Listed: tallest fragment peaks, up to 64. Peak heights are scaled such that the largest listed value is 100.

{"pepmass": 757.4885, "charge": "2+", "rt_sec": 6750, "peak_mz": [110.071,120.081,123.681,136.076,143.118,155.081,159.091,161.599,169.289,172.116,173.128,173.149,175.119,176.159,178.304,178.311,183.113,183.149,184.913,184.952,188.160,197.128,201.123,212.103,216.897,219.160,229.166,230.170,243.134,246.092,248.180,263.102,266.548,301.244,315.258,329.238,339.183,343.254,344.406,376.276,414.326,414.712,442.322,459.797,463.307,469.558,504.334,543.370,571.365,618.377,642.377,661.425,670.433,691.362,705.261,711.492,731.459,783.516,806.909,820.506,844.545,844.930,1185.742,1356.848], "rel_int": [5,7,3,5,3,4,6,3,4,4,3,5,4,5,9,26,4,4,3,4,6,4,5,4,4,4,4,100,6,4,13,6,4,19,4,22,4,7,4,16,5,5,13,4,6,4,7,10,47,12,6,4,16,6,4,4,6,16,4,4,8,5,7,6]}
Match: (tmt)-VLEVLLNQK(tmt), probability 0.99
Calculated monoisotopic mass: 1512.9645 Da
Mass error: -1.4 ppm
Explained intensity: 54%
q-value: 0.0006
Measured neutral mass: 1512.962 Da
Order not shown by the fragments: none
Peaks accounted for: 376.276 -> y1 +K(tmt); 504.334 -> y2 +Q; 618.377 -> y3 +N; 731.459 -> y4 +L; 844.545 -> y5 +L; 1185.742 -> y8 +LEV; 329.238 -> b1 +(tmt)-V; 442.322 -> b2 +L; 571.365 -> b3 +E; 670.433 -> b4 +V; 783.516 -> b5 +L; 301.244 -> a1; 414.326 -> a2; 543.370 -> a3; 230.170 -> cleaved tag

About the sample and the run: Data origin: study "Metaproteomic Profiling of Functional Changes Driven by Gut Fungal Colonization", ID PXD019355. The sample was prepared from Mus musculus. Recorded for this sample: material: jejunal tissue. The proteins had been digested by trypsin. Run on Orbitrap Fusion Lumos, fragmented with HCD.